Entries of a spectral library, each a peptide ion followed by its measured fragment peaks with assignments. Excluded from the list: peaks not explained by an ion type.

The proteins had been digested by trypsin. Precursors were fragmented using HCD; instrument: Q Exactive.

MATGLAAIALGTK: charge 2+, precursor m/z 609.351
-----
- 84.081,94 imm. K-NH3
- 86.097,999 imm. L/I
- 104.053,454 imm. M
- 129.102,185 y1-H2O
- 147.113,130 y1
- 157.134,88 LA-CO internal
- 175.090,592 a2
- 185.128,106 LA internal
- 203.085,433 b2
- 254.151,149 TGL-H2O internal
- 272.159,205 TGL internal
- 304.133,178 b3
- 305.182,205 y3
- 343.144,92 b4-H2O
- 343.198,133 ATGL internal
- 418.266,140 y4
- 489.303,284 y5
- 499.308,133 y11-H2O 2+
- 600.343,91 precursor-H2O 2+
- 602.388,214 y6
- 673.424,462 y7
- 744.462,854 y8
- 857.550,159 y9
- 914.567,340 y10
- 1015.615,405 y11
- 1086.661,117 y12
-----
P(correct): 99%

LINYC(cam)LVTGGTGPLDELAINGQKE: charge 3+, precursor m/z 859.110
-----
- 199.180,548 a2
- 227.175,313 b2
- 245.076,136 DE internal
- 276.155,500 y2
- 300.130,142 NGQ internal
- 326.171,211 PLD internal
- 341.218,369 b3
- 383.193,149 GPLD internal
- 438.142,147 NYC(cam) internal
- 455.216,148 PLDE internal
- 461.236,423 y4
- 551.226,193 INYC(cam) internal
- 558.249,170 y5-NH3
- 575.278,999 y5
- 663.848,240 y12 2+
- 664.312,303 b5
- 688.361,713 y6
- 742.375,175 y7-NH3
- 759.399,937 y7
- 777.396,279 b6
- 872.483,420 y8
- 876.465,430 b7
- 977.515,166 b8
- 1001.528,364 y9
- 1116.553,596 y10
- 1231.618,154 y23 2+
- 1326.691,327 y12
- 1383.717,177 y13
-----
P(correct): 99%